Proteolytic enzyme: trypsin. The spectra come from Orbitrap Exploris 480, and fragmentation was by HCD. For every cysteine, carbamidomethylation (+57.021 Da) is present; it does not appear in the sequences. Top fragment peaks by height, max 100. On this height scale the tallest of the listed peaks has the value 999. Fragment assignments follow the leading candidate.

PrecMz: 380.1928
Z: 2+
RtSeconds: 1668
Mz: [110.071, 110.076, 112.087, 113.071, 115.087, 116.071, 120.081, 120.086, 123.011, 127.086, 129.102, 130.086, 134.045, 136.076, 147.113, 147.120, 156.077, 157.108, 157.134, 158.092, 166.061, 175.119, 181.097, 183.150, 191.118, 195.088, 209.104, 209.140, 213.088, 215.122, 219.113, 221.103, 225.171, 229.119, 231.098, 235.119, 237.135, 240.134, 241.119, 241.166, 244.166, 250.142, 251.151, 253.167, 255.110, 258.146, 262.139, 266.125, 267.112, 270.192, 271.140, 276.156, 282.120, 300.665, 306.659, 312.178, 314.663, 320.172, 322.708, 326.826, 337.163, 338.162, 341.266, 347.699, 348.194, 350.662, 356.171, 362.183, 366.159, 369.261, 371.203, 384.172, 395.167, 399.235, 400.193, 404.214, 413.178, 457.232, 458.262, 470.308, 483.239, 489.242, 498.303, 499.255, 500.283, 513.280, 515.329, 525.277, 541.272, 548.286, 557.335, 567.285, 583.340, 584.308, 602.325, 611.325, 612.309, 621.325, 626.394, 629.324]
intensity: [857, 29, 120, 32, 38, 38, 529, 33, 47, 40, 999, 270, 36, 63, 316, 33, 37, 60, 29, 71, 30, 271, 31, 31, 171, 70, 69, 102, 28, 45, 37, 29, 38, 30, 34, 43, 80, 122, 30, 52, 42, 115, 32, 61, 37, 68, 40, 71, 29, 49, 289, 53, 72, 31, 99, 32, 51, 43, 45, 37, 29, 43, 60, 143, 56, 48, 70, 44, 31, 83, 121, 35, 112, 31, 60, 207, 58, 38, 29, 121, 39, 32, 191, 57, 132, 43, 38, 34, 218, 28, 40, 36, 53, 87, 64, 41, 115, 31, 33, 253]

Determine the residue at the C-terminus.
Lysine, symbol K.

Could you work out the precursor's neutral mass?
758.371 Da, the result of (m/z minus 1.00728) times 2.

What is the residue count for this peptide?
Number of residues: 7.

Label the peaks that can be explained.
110.071 = imm(H), 120.081 = imm(F), 129.102 = y1-H2O, 130.086 = y1-NH3, 147.113 = y1, 191.118 = a2, 219.113 = b2, 258.146 = y2-H2O, 266.125 = internal AHG, 271.140 = y5^2, 276.156 = y2, 306.659 = y6^2, 337.163 = internal AHGA, 338.162 = b3-H2O, 356.171 = b3, 395.167 = internal HGAE, 404.214 = y4, 541.272 = y5, 612.309 = y6

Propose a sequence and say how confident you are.
FAHGAEK, probable, 90%

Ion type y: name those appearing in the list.
y1, y2, y4, y5 and y6.

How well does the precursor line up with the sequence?
Theoretical m/z 380.1928; mass error -0.1 ppm.

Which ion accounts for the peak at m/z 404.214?
m/z 404.214 is due to y4, that is, the last 4 residues (GAEK), charge 1+.